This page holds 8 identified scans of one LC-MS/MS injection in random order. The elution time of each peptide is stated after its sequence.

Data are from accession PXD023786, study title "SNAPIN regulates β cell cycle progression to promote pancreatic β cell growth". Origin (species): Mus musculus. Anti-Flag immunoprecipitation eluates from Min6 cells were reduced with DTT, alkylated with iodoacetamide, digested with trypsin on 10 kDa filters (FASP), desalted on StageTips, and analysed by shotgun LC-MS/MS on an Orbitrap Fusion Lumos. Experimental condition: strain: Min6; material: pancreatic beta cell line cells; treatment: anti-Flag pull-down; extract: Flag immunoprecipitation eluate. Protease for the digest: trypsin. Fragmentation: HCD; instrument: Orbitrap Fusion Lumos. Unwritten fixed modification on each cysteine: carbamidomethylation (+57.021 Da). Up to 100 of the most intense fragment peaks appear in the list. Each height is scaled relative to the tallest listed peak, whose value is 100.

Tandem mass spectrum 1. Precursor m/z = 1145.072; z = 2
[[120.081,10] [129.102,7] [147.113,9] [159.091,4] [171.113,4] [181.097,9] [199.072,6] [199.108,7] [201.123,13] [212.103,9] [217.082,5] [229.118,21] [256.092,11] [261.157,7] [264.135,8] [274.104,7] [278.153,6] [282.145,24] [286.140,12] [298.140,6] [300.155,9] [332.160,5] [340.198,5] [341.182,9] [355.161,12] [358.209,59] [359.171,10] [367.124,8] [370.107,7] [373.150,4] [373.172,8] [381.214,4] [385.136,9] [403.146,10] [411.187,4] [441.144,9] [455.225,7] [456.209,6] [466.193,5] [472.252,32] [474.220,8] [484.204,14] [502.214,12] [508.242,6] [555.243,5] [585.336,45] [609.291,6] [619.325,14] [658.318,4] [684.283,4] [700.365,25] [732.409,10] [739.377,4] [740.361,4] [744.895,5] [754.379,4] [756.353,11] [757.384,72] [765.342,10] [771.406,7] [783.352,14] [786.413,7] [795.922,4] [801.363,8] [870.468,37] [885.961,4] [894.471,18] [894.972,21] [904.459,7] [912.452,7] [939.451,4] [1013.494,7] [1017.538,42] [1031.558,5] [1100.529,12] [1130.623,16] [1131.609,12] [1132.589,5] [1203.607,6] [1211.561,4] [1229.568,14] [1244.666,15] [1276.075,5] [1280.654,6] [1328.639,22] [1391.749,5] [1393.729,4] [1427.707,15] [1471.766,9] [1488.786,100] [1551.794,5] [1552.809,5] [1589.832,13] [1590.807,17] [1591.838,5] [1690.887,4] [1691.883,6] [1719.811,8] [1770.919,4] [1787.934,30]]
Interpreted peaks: {"Imm-F": 120.08, "y1-H2O": 129.10, "y1": 147.11, "int. IG": 171.11, "int. PT-H2O": 181.10, "int. SE-H2O": 199.07, "int. PT": 199.11, "a2": 201.12, "int. NP": 212.10, "int. SE": 217.08, "b2": 229.12, "int. EGS-H2O": 256.09, "y2": 261.16, "int. EGS": 274.10, "int. PTT-H2O": 282.15, "b3": 286.14, "int. PTT": 300.16, "y3-H2O": 340.20, "y3-NH3": 341.18, "b4-H2O": 355.16, "y3": 358.21, "int. PFN": 359.17, "b4": 373.17, "int. EGSE": 403.15, "y4-NH3": 455.23, "y4": 472.25, "a5": 474.22, "b5-H2O": 484.20, "b5": 502.21, "y5": 585.34, "int. PFNLF": 619.33, "int. PTTPFN": 658.32, "y6": 700.37, "int. PFNLFI": 732.41, "y7-NH3": 740.36, "y13++": 744.90, "y7": 757.38, "b8-H2O": 783.35, "y14-H2O++": 786.41, "b8": 801.36, "y8": 870.47, "y16-NH3++": 885.96, "y16++": 894.47, "y16++ iso1": 894.97, "y9": 1017.54, "y10": 1130.62, "y11": 1244.67, "y13-NH3": 1471.77, "y13": 1488.79, "y14": 1589.83, "y15": 1690.89, "y15 iso1": 1691.88, "y16-NH3": 1770.92, "y16": 1787.93}
Match: VEGSEPTTPFNLFIGN(deam)LNPNK (very strong)
Eluted at 102.6 min

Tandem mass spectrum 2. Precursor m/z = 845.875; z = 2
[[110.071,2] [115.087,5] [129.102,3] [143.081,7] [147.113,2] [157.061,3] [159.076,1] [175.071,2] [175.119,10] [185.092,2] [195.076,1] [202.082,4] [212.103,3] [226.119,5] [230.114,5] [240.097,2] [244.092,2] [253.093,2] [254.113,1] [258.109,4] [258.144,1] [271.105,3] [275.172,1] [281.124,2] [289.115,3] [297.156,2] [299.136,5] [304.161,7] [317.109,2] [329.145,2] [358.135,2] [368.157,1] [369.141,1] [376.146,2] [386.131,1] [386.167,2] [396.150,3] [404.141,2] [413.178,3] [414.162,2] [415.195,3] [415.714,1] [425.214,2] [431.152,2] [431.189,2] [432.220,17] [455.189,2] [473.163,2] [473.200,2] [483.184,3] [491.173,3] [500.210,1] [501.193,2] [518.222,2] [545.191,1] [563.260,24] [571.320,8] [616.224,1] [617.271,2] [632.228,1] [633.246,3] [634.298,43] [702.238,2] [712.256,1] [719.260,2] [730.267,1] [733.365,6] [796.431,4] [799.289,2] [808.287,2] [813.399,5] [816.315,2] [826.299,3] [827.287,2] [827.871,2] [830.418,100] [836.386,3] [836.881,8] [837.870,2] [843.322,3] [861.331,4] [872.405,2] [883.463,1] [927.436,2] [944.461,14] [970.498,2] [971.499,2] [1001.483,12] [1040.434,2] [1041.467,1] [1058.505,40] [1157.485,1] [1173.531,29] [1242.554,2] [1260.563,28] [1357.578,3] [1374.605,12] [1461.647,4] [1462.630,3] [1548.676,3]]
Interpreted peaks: {"a2": 115.09, "b2": 143.08, "int. SS-H2O": 157.06, "int. AS": 159.08, "int. SS": 175.07, "y1": 175.12, "int. SN": 202.08, "b3-H2O": 212.10, "b3": 230.11, "int. QE-H2O": 240.10, "int. QE": 258.11, "int. SSN-H2O": 271.11, "int. SSN": 289.12, "b4-H2O": 299.14, "y2": 304.16, "int. NSD": 317.11, "int. SSNS": 376.15, "int. SNSD": 404.14, "b5-H2O": 413.18, "b5-NH3": 414.16, "y3-NH3": 415.20, "b5": 431.19, "y3": 432.22, "b6-H2O": 500.21, "b6-NH3": 501.19, "b6": 518.22, "y4": 563.26, "b7-NH3": 616.22, "y5-NH3": 617.27, "b7": 633.25, "y5": 634.30, "b9-NH3": 730.27, "y6": 733.37, "y7-NH3": 813.40, "y7": 830.42, "b10-H2O": 843.32, "b10": 861.33, "y8-NH3": 927.44, "y8": 944.46, "y9": 1001.48, "b12-NH3": 1040.43, "y10": 1058.51, "y11": 1173.53, "y12-H2O": 1242.55, "y12": 1260.56, "y13-NH3": 1357.58, "y13": 1374.61, "y14": 1461.65, "y15": 1548.68}
Match: AASSNSDGGNPVAMQER (very strong)
Eluted at 26.8 min

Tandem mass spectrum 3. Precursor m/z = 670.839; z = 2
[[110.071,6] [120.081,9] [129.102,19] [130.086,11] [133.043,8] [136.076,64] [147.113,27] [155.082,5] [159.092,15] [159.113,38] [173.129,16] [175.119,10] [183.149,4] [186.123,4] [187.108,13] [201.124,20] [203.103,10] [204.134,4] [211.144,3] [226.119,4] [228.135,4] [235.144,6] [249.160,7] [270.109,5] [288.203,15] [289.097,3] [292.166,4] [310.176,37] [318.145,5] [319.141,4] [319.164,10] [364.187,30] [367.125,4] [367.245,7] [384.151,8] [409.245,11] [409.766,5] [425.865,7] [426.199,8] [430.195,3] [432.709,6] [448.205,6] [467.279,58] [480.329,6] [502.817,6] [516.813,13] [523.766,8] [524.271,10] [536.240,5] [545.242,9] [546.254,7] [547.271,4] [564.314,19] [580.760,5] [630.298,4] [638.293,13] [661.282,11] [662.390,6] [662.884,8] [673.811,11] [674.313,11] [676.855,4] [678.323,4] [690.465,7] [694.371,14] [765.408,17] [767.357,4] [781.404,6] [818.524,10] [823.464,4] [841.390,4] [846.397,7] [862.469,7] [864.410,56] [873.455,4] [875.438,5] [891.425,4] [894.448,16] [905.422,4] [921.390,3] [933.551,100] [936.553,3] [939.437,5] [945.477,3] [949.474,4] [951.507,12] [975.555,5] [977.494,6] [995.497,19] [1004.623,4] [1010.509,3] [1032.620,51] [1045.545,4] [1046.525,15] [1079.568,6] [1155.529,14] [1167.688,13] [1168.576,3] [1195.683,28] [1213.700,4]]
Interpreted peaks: {"y1-H2O": 129.10, "y1-NH3": 130.09, "Imm-Y": 136.08, "y1": 147.11, "a2": 173.13, "y2-H2O": 186.12, "y2-NH3": 187.11, "b2": 201.12, "y2": 204.13, "int. PGY": 318.15, "y3": 319.16, "b3": 364.19, "y4-H2O": 430.20, "y8++": 432.71, "y4": 448.21, "int. PGYVE": 546.25, "y5": 547.27, "int. PGYVEN(deam)": 661.28, "y7": 767.36, "y8-H2O": 846.40, "y8": 864.41, "y9": 977.49}
Match: SLYIPGYVEN(deam)GK (very strong)
Eluted at 77.4 min

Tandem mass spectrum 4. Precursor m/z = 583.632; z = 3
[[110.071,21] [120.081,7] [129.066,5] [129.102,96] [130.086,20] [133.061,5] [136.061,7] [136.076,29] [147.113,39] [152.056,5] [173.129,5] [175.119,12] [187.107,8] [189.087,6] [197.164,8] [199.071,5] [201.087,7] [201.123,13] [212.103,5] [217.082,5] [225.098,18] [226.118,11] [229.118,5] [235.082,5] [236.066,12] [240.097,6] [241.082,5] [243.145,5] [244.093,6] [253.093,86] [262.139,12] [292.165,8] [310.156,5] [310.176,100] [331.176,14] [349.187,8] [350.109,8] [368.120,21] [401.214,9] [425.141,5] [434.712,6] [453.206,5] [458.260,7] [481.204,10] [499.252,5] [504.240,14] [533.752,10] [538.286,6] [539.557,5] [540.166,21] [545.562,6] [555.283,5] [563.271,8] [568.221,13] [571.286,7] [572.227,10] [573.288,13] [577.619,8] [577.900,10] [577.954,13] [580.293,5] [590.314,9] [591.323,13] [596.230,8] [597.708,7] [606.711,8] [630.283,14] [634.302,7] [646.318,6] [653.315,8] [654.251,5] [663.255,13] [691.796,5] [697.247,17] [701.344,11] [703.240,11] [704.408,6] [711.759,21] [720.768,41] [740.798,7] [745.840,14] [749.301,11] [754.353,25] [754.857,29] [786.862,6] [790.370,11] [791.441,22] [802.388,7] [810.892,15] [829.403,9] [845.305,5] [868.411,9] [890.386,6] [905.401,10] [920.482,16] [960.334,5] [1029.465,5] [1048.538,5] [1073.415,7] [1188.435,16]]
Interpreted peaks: {"y1-H2O": 129.10, "y1-NH3": 130.09, "y1": 147.11, "y2-H2O": 331.18, "y2": 349.19, "b4": 458.26, "b5": 573.29, "prec-NH3+++": 577.95, "y9-NH3++": 580.29, "y4": 591.32, "y10++": 646.32, "b6": 701.34, "y5": 704.41, "y12-NH3++": 745.84, "y12++": 754.35, "y12++ iso1": 754.86, "y6": 791.44, "y13-NH3++": 802.39, "y13++": 810.89, "b7": 829.40, "y7": 920.48, "y8": 1048.54}
Match: KITDDQQESLNKW(ox)K (strong)
Eluted at 21.5 min

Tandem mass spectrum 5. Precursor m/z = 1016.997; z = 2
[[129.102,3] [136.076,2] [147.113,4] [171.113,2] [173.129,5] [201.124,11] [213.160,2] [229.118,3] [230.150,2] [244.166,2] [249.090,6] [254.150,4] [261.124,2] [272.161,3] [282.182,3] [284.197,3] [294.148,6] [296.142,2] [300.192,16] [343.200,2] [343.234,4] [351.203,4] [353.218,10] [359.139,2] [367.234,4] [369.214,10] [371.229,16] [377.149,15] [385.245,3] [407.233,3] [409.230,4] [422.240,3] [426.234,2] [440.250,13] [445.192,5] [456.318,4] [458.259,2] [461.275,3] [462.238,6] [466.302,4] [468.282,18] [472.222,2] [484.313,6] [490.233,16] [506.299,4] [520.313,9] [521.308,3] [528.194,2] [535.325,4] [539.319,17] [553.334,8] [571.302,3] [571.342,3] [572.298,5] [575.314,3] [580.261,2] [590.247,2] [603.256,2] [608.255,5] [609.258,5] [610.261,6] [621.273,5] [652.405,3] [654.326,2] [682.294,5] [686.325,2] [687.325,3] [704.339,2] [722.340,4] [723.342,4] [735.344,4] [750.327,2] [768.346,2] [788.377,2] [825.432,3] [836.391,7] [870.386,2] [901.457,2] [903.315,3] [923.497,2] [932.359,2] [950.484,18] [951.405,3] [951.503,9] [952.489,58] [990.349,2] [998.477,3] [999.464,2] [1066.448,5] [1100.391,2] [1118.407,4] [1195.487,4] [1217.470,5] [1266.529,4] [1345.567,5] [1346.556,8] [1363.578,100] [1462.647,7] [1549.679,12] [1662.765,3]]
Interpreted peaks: {"y1-H2O": 129.10, "y1": 147.11, "int. VA": 171.11, "a2": 173.13, "b2": 201.12, "int. LV": 213.16, "int. ALS-H2O": 254.15, "int. ALS": 272.16, "b3-H2O": 282.18, "int. LVA": 284.20, "b3": 300.19, "a4": 343.23, "b4-H2O": 353.22, "b4": 371.23, "a5": 456.32, "y4": 461.28, "b5-H2O": 466.30, "b5": 484.31, "int. PAEDD": 528.19, "b6-H2O": 553.33, "b6": 571.34, "y5": 575.31, "b7-H2O": 652.41, "y12++": 682.29, "y6": 735.34, "y7": 836.39, "y9": 1066.45, "y10": 1195.49, "y11": 1266.53, "y12-H2O": 1345.57, "y12-NH3": 1346.56, "y12": 1363.58, "y13": 1462.65, "y14": 1549.68, "y15": 1662.77}
Match: SLVALSVPAEDDTCNSQVK (very strong)
Eluted at 74.0 min

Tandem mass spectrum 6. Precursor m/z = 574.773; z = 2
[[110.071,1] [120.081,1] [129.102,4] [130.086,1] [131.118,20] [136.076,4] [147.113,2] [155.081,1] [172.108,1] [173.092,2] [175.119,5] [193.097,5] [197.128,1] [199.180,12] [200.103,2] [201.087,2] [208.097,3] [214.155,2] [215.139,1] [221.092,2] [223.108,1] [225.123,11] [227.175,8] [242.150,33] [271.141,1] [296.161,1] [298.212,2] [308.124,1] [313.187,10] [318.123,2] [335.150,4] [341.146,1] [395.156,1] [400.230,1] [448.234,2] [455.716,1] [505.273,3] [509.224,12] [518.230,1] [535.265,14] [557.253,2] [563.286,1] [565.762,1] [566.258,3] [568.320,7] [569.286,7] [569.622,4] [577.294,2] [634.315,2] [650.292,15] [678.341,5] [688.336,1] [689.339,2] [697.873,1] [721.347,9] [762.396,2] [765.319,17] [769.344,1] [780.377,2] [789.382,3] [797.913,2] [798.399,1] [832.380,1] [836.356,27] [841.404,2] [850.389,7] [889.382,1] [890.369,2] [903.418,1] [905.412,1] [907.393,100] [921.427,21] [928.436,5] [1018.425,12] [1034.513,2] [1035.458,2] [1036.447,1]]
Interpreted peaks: {"int. QA-CO": 172.11, "y1": 175.12, "int. QA": 200.10, "a2": 214.16, "b2-NH3": 225.12, "b2": 242.15, "int. QAA": 271.14, "b3-NH3": 296.16, "b3": 313.19, "y2-NH3": 318.12, "y2": 335.15, "y3": 448.23, "y9-H2O++": 509.22, "y9++": 518.23, "y4": 535.27, "prec-H2O++": 565.76, "prec-NH3++": 566.26, "y5": 650.29, "y6": 765.32, "y7": 836.36, "y8-H2O": 889.38, "y8-NH3": 890.37, "y8": 907.39, "y9-NH3": 1018.43, "y9": 1035.46}
Match: LQAAN(deam)DSICR (very strong)
Eluted at 27.8 min

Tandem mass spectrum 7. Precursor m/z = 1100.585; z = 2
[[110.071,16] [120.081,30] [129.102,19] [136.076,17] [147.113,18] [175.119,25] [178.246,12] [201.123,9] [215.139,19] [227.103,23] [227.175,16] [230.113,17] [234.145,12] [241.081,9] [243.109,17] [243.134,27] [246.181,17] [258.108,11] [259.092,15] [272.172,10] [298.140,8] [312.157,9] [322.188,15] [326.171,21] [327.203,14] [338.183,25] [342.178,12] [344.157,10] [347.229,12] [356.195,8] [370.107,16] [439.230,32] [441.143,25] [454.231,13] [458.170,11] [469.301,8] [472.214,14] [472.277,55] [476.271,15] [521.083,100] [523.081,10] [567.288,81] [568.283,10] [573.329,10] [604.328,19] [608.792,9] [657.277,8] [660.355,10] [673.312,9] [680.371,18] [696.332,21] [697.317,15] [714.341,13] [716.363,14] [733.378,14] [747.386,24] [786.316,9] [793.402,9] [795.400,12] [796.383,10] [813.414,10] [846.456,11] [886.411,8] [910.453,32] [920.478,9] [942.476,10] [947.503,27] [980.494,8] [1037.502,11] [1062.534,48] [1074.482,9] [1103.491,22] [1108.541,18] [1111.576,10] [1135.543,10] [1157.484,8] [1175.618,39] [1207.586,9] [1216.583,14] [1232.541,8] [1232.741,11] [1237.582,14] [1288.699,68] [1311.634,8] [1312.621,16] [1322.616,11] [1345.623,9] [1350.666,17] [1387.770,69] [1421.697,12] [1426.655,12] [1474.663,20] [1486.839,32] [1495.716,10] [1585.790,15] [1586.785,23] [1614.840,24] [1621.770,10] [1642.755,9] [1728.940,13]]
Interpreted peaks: {"y1-H2O": 129.10, "y1": 147.11, "a2": 215.14, "y2": 234.15, "b2": 243.13, "b3-H2O": 326.17, "int. QVV": 327.20, "int. NQV": 342.18, "int. TQN": 344.16, "y3": 347.23, "b4-H2O": 454.23, "int. TQNQ": 472.21, "y4": 476.27, "y5": 604.33, "b6-H2O": 696.33, "b6-NH3": 697.32, "b6": 714.34, "y6": 733.38, "b7-H2O": 795.40, "b7-NH3": 796.38, "b7": 813.41, "y7": 846.46, "y8": 947.50, "y9": 1062.53, "y10": 1175.62, "y11": 1288.70, "y12": 1387.77, "y13": 1486.84, "y15": 1728.94}
Match: ELTQNQVVLLDTLEQEISK (very strong)
Eluted at 104.1 min

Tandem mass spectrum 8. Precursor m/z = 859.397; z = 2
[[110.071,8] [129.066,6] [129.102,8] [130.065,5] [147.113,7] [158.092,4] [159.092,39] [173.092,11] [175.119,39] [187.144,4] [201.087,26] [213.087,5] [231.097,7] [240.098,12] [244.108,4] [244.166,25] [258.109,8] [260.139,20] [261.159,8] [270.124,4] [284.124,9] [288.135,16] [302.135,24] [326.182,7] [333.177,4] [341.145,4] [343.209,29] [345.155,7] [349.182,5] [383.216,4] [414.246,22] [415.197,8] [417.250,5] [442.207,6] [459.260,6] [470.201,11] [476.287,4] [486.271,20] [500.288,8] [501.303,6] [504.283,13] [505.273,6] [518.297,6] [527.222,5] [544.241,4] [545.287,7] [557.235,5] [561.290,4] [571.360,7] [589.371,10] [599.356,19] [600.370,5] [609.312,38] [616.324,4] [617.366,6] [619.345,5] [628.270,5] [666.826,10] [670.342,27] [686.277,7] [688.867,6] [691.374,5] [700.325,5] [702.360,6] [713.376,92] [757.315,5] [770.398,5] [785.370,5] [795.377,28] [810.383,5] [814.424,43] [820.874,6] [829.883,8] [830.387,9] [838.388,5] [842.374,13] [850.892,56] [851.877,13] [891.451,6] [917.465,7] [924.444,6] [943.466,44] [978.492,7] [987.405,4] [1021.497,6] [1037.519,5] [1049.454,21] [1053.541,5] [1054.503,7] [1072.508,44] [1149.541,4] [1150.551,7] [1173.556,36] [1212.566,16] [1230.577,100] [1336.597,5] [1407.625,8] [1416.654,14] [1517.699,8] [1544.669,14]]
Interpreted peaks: {"y1-NH3": 158.09, "Imm-W": 159.09, "a2": 173.09, "y1": 175.12, "b2": 201.09, "int. ET-H2O": 213.09, "int. ET": 231.10, "int. WG": 244.11, "int. TW-CO": 260.14, "int. TW-H2O": 270.12, "b3-H2O": 284.12, "int. TW": 288.14, "b3": 302.14, "y3-NH3": 326.18, "y3": 343.21, "int. TWG": 345.16, "y4": 414.25, "b4-H2O": 470.20, "b5-H2O": 527.22, "y5": 545.29, "y6": 616.32, "b6-H2O": 628.27, "y13-NH3++": 700.33, "y7": 713.38, "b7-H2O": 757.32, "y8": 814.42, "y9": 943.47, "b9-H2O": 987.41, "y10-H2O": 1054.50, "y10": 1072.51, "y11": 1173.56, "y12-H2O": 1212.57, "y12": 1230.58, "y13": 1416.65, "y14": 1517.70}
Match: AETWGTEETPAMAPAR (very strong)
Eluted at 60.1 min